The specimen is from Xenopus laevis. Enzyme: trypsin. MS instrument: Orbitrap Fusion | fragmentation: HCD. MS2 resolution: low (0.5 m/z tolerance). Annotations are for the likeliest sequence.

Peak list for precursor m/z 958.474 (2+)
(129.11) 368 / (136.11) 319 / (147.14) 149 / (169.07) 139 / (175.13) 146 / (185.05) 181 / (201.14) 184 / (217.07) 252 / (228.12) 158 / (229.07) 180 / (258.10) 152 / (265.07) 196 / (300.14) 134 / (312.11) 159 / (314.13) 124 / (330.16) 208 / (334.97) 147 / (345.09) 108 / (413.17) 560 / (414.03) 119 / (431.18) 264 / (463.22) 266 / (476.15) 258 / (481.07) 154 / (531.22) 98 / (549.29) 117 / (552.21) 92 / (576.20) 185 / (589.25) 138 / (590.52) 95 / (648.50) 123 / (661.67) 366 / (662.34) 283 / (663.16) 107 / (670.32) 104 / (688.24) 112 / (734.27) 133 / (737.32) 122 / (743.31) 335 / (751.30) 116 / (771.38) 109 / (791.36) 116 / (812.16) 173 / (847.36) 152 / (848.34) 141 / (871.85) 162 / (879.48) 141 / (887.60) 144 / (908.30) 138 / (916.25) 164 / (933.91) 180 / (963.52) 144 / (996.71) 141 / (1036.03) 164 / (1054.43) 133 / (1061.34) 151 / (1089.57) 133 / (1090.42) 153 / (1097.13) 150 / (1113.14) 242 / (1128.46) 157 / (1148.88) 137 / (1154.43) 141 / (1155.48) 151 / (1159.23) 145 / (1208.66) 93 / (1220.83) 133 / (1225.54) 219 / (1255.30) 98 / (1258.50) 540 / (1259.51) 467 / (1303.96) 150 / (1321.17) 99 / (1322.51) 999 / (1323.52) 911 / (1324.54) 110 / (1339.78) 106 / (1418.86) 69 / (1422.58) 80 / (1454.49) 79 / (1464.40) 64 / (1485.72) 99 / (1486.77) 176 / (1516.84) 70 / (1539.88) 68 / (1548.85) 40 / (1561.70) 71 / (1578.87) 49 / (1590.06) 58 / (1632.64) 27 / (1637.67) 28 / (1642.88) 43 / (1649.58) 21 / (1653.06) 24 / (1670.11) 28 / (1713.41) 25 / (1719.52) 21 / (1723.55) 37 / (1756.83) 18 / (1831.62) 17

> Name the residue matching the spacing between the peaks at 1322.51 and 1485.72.
It works out to 163.21, which fits tyrosine (Y) (residue mass 163.06).

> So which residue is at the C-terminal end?
That is lysine (K).

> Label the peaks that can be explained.
1322.51 → y12
1323.52 → y12+i
413.17 → b4-H2O
129.11 → y1-H2O
661.67 → y12²⁺
743.31 → y13²⁺
136.11 → imm Y
431.18 → b4
476.15 → y4
217.07 → b2
1225.54 → y11
330.16 → b3
576.20 → b5-H2O
312.11 → b3-H2O
258.10 → y2-H2O
147.14 → y1
1154.43 → y10
589.25 → y5
734.27 → a7
414.03 → b4-H2O+i
549.29 → y9²⁺
688.24 → y6
670.32 → y6-H2O
1485.72 → y13
1422.58 → b13-H2O

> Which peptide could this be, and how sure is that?
TDITYPAGFM(+15.99)DVISIEK (very strong, 99%)

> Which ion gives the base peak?
It is y12 at m/z 1322.51: the last 12 residues (PAGFMDVISIEK), charge 1+.

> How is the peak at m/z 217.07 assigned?
The peak at m/z 217.07 belongs to b2, i.e. the first 2 residues (TD), charge 1+.

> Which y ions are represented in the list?
y1, y4, y5, y6, y9, y10, y11, y12 and y13.

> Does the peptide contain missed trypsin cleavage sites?
Zero.